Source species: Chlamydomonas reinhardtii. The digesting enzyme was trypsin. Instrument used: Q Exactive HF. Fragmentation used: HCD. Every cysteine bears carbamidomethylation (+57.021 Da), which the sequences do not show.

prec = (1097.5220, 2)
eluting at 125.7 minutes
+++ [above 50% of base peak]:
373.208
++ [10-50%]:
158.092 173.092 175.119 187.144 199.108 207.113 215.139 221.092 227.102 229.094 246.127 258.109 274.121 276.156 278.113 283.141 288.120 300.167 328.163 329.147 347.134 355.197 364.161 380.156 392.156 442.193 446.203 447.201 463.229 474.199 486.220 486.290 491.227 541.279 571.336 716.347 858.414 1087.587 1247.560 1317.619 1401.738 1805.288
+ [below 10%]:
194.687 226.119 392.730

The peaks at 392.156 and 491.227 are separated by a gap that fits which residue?
Difference 99.071, in line with valine (V) (residue mass 99.068).

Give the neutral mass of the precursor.
Take the m/z, subtract 1.00728, multiply what remains by 2, and you get 2193.029 Da.

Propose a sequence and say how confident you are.
YGGNVCLLATTADAADDLPEK
ID confidence: 0.99

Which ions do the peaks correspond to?
b2 (221.092), GGN internal (229.094), ADA internal (258.109), y2 (276.156), b3 (278.113), TAD internal (288.120), GGNV internal (328.163), ADAA internal (329.147), y3-H2O (355.197), a4 (364.161), y3 (373.208), b4 (392.156), a5 (463.229), b5-NH3 (474.199), y4 (486.290), b5 (491.227), y6 (716.347), y8 (858.414), y13 (1317.619)